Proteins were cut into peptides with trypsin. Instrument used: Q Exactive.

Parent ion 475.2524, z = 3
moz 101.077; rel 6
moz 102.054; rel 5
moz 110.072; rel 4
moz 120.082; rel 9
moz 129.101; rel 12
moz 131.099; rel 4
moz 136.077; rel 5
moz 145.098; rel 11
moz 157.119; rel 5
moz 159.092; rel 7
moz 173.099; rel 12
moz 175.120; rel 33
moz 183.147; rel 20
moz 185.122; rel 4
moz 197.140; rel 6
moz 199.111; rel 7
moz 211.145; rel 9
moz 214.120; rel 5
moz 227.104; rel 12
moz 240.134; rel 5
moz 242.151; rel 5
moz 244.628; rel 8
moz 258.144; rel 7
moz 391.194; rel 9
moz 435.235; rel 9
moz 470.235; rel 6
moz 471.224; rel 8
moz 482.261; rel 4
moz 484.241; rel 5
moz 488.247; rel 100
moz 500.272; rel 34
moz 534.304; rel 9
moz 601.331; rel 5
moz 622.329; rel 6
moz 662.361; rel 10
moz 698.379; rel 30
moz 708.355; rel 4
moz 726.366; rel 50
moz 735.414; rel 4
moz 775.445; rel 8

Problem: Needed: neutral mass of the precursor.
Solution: It is 1422.735 Da, since (m/z − 1.00728) × 3 gives that value.

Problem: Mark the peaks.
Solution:
175.120	y1 +R
391.194	y3 +TD
488.247	y4 +P
244.628	y4 2+
601.331	y5 +L
698.379	y6 +P
258.144	b2 +KE
500.272	b4 +EL
726.366	b6 +PE
470.235	y4-H2O
471.224	y4-NH3
240.134	b2-H2O
482.261	b4-H2O
708.355	b6-H2O
183.147	int LP-CO
211.145	int LP
227.104	int PE
102.054	imm(E)

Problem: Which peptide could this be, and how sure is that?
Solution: KEELPEPLPTDR - 99%